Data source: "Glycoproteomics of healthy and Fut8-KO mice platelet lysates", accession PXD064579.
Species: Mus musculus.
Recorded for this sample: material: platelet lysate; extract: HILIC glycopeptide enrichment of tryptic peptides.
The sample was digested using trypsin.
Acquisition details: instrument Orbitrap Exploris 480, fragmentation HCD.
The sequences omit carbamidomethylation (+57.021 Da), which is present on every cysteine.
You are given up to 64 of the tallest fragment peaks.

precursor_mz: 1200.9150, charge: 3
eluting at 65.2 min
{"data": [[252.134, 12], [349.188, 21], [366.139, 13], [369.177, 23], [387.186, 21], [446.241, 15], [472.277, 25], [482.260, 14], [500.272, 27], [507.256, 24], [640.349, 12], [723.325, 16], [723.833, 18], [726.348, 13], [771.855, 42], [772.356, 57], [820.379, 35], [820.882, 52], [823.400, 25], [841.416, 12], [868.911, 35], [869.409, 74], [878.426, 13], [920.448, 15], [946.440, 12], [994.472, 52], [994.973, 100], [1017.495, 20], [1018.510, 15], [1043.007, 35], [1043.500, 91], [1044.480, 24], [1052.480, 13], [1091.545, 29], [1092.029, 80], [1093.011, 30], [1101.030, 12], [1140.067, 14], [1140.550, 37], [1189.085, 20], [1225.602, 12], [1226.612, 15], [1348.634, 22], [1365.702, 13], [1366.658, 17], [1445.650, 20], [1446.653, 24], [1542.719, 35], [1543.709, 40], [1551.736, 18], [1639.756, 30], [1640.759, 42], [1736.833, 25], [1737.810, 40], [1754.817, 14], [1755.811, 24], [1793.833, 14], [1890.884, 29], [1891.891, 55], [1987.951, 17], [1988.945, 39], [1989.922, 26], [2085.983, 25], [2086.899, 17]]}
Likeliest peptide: unknown